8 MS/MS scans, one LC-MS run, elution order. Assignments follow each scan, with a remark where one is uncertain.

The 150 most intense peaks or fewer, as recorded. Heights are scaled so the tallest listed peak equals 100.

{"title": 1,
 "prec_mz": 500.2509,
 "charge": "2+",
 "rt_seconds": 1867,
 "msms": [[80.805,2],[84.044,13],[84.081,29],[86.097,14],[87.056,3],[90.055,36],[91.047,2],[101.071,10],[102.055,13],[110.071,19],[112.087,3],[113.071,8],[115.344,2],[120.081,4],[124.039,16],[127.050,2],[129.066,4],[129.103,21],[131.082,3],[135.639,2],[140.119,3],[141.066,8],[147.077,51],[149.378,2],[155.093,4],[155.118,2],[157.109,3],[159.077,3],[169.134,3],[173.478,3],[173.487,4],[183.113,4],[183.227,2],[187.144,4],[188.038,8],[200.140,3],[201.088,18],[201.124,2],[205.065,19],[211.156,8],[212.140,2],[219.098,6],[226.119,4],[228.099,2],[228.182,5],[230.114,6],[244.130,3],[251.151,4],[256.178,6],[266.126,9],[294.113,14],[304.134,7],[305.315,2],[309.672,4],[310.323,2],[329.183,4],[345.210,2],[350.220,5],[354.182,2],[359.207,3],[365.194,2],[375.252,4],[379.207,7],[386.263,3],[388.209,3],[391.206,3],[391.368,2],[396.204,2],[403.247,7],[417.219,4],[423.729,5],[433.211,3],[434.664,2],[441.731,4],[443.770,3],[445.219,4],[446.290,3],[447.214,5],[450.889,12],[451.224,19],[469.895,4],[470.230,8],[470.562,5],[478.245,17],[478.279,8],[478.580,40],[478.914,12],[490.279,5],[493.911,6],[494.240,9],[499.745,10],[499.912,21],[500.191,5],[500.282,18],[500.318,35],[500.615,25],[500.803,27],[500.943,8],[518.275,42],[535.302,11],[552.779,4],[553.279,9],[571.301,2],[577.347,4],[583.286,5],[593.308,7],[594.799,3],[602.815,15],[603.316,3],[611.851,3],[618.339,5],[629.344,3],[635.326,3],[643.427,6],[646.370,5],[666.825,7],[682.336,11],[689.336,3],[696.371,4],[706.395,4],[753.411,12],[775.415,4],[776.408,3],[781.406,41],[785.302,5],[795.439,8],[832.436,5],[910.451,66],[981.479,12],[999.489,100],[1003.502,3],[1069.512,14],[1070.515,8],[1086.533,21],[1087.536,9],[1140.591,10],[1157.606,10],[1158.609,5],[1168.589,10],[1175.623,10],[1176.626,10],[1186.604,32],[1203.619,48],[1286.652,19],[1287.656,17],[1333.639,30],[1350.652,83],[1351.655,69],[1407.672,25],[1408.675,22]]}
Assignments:
immonium E-H2O 84.044
immonium L/I 86.097
y1 90.055
immonium Q 101.071
immonium E 102.055
immonium H 110.071
b2-CH4SO 141.066
y2-H2O 201.088
b2 205.065
y2 219.098
b3 304.134
b7^2 391.206
b4 417.219
b8-NH3^2 447.214
b5-CH4SO 490.279
y5 583.286
b6-CH4SO 618.339
b6 682.336
y6 696.371
a7 753.411
b7 781.406
y7 795.439
b8 910.451
Proposed peptide: GM[Oxidation]VIHQVEA
Confidence: 99%
Could also be: none
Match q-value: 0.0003

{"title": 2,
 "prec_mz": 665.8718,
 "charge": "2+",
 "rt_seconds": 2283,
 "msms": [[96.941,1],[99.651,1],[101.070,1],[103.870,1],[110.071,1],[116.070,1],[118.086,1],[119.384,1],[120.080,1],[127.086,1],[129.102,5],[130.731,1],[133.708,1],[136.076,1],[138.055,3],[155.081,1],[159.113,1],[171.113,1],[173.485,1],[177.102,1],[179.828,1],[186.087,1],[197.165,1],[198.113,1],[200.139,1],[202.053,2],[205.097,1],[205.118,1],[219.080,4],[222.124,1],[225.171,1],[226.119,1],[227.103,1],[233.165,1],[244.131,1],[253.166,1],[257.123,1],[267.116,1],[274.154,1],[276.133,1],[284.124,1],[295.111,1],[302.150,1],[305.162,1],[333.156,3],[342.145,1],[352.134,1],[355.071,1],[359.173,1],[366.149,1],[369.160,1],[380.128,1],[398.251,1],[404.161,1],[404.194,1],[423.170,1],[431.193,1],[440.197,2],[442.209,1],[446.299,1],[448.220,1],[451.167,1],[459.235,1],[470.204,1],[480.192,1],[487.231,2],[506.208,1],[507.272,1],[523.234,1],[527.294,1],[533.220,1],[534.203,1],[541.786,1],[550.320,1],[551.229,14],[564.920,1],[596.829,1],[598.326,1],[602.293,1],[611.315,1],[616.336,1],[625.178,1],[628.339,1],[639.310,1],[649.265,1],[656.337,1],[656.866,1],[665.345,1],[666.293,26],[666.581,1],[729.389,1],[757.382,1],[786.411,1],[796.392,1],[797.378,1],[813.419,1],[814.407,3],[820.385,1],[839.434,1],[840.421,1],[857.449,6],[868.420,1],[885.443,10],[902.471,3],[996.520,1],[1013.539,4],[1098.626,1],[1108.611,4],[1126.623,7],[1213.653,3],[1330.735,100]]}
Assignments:
immonium Q 101.070
y1 118.086
y2 205.118
b2-NH3 253.166
b3 398.251
y4 446.299
b9^2 507.272
b4 527.294
b11-H2O^2 598.326
a5 628.339
b5-NH3 639.310
b5 656.337
p-H2O^2 656.866
a6 729.389
b6 757.382
a7 786.411
b7-H2O 796.392
b7-NH3 797.378
b7 814.407
a8 857.449
b8-NH3 868.420
b8 885.443
b9-NH3 996.520
b9 1013.539
a10 1098.626
b10-H2O 1108.611
b10 1126.623
b11 1213.653
p 1330.735
Proposed peptide: RLQEETGAKISV
Confidence: 99%
Could also be: none
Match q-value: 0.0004
Protein's organism: Homo sapiens

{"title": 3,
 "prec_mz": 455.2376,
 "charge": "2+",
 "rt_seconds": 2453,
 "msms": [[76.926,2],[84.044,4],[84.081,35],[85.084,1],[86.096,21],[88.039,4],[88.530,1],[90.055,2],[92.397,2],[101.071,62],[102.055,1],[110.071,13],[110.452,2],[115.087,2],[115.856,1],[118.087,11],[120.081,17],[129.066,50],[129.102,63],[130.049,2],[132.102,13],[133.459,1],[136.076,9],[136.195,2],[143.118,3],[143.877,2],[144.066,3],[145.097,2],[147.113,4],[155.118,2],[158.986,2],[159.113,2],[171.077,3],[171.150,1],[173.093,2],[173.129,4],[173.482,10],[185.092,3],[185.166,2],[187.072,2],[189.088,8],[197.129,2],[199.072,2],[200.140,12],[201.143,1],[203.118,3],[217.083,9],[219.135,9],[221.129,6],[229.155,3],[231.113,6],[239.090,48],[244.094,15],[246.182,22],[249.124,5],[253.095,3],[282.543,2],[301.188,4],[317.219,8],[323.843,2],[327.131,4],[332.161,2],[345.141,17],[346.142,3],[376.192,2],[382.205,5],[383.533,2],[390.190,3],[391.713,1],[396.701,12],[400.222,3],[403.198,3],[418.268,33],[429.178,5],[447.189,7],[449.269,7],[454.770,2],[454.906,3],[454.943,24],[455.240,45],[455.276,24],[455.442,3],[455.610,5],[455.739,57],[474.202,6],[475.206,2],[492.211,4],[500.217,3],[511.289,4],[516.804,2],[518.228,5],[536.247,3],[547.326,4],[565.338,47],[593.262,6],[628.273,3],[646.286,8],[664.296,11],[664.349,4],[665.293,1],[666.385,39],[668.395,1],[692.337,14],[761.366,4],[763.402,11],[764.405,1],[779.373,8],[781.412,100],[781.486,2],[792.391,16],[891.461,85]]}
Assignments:
immonium K-NH3 84.081
immonium K-NH3 13C 85.084
immonium D 88.039
a2 101.071
y1 118.087
immonium F 120.081
b2 129.066
internal TA-CO 145.097
internal TA 173.093
internal AD 187.072
internal DT-CO 189.088
internal DT-H2O 199.072
internal AK 200.140
internal AK 13C 201.143
internal DT 217.083
internal TF-CO 221.129
y2-NH3 229.155
internal TF-H2O 231.113
b3 244.094
y2 246.182
internal TF 249.124
internal TAK 301.188
y3 317.219
b4-H2O 327.131
b4 345.141
b4 13C 346.142
y7-H2O^2 382.205
b8^2 396.701
y4 418.268
p^2 455.240
b5-H2O 474.202
b5-H2O 13C 475.206
b5 492.211
y5-H2O 547.326
y5 565.338
b6 593.262
b7-H2O 646.286
b7 664.296
b7 13C 665.293
y6 666.385
y7-H2O 763.402
y7-H2O 13C 764.405
y7 781.412
b8 792.391
Proposed peptide: GADTFTAKV
Confidence: 99%
Could also be: none
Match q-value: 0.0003
Protein's organism: Homo sapiens

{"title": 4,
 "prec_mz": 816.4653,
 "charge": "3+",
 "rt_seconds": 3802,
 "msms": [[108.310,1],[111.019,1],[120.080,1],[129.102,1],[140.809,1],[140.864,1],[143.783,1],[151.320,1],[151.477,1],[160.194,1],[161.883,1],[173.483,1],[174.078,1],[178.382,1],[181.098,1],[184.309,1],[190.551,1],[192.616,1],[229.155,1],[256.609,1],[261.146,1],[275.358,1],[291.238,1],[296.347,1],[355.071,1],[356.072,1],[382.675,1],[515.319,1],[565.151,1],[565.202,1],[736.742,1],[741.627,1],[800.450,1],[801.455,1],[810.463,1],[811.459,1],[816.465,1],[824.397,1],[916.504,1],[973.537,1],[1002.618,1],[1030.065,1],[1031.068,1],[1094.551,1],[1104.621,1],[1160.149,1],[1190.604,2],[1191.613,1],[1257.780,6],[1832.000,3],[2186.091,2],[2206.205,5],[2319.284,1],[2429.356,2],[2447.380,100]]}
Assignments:
immonium F 120.080
y2 229.155
p-H2O^3 810.463
p^3 816.465
y15^2 916.504
y8 1002.618
y17^2 1030.065
y19^2 1160.149
b10 1190.604
b10 13C 1191.613
y10 1257.780
y15 1832.000
y18 2206.205
y19 2319.284
p 2447.380
Proposed peptide: KLFNLSKEDDVRQYVVRKPL
Confidence: 60%
Could also be: none

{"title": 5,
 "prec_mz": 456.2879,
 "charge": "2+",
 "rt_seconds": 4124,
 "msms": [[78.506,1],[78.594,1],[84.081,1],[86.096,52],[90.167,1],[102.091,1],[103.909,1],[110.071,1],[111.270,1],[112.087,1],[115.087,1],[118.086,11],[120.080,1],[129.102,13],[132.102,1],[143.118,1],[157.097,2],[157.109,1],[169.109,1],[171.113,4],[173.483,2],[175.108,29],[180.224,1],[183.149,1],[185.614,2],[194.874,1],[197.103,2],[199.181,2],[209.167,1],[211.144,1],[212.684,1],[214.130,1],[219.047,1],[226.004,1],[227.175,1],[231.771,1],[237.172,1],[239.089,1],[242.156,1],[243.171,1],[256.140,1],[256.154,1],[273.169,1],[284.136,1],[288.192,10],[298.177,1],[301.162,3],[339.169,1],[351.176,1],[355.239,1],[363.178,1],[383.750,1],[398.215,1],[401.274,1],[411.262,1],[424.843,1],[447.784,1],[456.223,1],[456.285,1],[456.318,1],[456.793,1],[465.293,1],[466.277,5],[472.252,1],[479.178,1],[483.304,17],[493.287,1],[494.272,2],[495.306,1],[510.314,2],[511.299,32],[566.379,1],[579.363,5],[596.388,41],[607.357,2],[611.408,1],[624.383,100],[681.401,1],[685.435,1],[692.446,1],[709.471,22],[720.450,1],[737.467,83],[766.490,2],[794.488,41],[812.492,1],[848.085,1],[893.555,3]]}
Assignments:
immonium L/I 86.096
immonium R-NH3 112.087
y1 118.086
internal IG-CO 143.118
y2-H2O 157.097
internal IG 171.113
y2 175.108
internal PL-CO 183.149
b2-NH3 197.103
internal LL-CO 199.181
internal PL 211.144
b2 214.130
internal LL 227.175
b5^2 256.154
a3 273.169
b3-NH3 284.136
y3 288.192
internal SPL 298.177
b3 301.162
b4 398.215
y4 401.274
internal SPLL 411.262
p^2 456.285
a5 483.304
b5-H2O 493.287
b5-NH3 494.272
b5 511.299
a6 596.388
b6-NH3 607.357
y6 611.408
b6 624.383
a7 709.471
b7 737.467
a8 766.490
b8 794.488
Proposed peptide: RGSPLLIGV
Confidence: 99%
Could also be: none
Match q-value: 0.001

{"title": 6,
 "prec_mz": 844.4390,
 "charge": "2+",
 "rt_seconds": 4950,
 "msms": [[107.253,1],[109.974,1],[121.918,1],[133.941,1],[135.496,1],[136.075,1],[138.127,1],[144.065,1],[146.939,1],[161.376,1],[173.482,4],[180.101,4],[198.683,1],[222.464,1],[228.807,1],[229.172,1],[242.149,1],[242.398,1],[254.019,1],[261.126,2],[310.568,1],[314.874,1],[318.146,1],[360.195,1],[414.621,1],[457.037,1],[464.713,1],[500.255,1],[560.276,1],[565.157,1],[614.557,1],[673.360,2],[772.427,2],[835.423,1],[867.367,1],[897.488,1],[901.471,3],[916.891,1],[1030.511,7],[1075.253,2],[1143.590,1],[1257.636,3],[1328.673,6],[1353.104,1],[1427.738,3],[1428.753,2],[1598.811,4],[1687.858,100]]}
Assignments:
b2 261.126
internal M[Oxidation]VA 318.146
b3 360.195
y5 560.276
y6 673.360
y7 772.427
p-H2O^2 835.423
y8 901.471
y9 1030.511
y10 1143.590
y11 1257.636
y12 1328.673
y13 1427.738
y13 13C 1428.753
b14 1598.811
p 1687.858
Proposed peptide: IM[Oxidation]VANIEEVLQRGEA
Confidence: 99%
Could also be: none
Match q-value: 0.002
Protein's organism: Homo sapiens

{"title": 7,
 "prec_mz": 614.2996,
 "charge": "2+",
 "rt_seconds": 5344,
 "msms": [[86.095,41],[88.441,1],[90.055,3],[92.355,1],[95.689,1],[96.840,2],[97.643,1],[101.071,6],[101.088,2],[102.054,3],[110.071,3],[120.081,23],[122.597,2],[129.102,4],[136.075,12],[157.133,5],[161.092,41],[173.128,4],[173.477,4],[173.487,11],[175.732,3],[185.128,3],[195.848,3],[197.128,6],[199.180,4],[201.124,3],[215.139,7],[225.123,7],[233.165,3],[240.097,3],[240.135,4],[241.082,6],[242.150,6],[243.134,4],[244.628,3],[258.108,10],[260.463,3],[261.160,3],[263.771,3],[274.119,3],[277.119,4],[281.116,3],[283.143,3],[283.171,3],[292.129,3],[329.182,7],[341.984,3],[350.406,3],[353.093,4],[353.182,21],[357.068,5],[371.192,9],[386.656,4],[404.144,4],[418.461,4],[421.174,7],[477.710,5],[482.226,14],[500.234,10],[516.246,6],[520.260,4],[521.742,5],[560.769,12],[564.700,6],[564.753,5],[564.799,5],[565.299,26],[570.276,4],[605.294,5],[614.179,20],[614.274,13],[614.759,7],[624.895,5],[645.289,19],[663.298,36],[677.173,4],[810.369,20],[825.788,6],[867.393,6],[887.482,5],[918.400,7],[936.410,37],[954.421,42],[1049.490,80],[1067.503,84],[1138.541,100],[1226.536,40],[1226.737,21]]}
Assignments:
immonium L/I 86.095
y1 90.055
immonium Q 101.071
a1 102.054
immonium F 120.081
immonium Y 136.075
internal LA-CO 157.133
y2 161.092
internal SL-CO 173.128
internal LA 185.128
internal SL 201.124
a2 215.139
b2-H2O 225.123
internal QE-H2O 240.097
internal LQ 242.150
b2 243.134
internal QE 258.108
internal FGS-H2O 274.119
internal FGS 292.129
internal GSLA 329.182
b3-H2O 353.182
b3 371.192
internal QEY 421.174
b4-H2O 482.226
b4 500.234
y6 565.299
p-H2O^2 605.294
b5-H2O 645.289
b5 663.298
b6 810.369
b7 867.393
b8-H2O 936.410
b8 954.421
b9-H2O 1049.490
b9 1067.503
b10 1138.541
Proposed peptide: ELQEYFGSLAA
Confidence: 99%
Could also be: none
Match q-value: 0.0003
Protein's organism: Homo sapiens

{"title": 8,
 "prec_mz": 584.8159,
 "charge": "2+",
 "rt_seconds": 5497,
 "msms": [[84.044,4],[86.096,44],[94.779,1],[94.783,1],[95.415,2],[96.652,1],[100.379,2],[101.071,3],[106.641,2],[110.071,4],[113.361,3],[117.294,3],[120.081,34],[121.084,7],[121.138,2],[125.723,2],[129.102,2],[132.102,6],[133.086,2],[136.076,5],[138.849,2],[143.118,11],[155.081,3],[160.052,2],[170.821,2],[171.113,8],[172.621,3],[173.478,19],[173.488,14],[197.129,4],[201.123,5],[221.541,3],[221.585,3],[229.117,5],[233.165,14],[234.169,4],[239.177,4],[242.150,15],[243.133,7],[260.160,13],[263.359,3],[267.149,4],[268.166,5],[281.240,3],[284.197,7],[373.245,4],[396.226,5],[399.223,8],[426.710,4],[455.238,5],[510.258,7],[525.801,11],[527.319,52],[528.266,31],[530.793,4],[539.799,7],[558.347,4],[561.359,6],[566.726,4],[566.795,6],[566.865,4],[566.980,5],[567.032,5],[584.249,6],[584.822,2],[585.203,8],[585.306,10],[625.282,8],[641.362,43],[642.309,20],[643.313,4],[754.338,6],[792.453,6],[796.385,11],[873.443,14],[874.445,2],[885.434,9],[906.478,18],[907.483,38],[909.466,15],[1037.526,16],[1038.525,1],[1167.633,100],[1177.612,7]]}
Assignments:
immonium E-H2O 84.044
immonium L/I 86.096
immonium Q 101.071
y1 132.102
a2 143.118
internal PG 155.081
b2 171.113
internal ID-CO 201.123
internal ID 229.117
y2-H2O 242.150
y2-NH3 243.133
y2 260.160
internal PGL 268.166
b3 284.197
y3 373.245
internal PGLQ 396.226
b4 399.223
b5-H2O 510.258
y5 527.319
b5 528.266
b6-NH3 625.282
y6 641.362
b6 642.309
b6 13C 643.313
b8 796.385
y8 885.434
b9 909.466
b10 1037.526
b10 13C 1038.525
Proposed peptide: GLIDENPGLQL
Confidence: 99%
Could also be: none
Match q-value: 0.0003
Protein's organism: Homo sapiens

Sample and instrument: The specimen is from Homo sapiens. Protease treatment was omitted before the peptides were measured. The measurements were made on Orbitrap Fusion.